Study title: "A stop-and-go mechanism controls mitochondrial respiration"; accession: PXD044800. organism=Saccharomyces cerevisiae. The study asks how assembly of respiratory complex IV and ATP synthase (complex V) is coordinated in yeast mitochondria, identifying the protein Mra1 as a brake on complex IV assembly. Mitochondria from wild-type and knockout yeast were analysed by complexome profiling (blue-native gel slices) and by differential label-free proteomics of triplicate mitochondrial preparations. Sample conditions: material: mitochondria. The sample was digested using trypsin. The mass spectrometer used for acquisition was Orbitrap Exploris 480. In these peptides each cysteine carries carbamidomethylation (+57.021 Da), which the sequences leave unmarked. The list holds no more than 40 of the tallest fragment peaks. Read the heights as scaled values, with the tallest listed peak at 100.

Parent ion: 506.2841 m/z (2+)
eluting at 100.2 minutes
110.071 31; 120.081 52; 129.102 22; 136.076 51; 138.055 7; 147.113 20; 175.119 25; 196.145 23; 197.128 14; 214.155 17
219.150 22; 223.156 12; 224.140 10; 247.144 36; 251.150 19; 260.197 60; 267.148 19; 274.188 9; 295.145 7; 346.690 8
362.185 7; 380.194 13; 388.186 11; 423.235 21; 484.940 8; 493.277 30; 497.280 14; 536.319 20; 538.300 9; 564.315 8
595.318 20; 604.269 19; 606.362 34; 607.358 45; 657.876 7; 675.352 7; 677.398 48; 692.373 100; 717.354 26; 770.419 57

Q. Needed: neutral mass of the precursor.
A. M = (m/z − 1.00728) × 2 = 1010.554 Da.

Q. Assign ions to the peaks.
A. 770.419 -> y6, 120.081 -> imm(F), 136.076 -> imm(Y), 607.358 -> y5, 175.119 -> y1, 423.235 -> y3, 536.319 -> y4, 214.155 -> a2, 497.280 -> prec-H2O^2+, 388.186 -> b3-NH3, 224.140 -> b2-H2O

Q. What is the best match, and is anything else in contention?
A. QLYAITFR [near certain, 99%]

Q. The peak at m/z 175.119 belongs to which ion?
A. m/z: 175.119 | Ion: y1 | Description: the last residue (R), charge 1+

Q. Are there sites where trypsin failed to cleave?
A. No, none.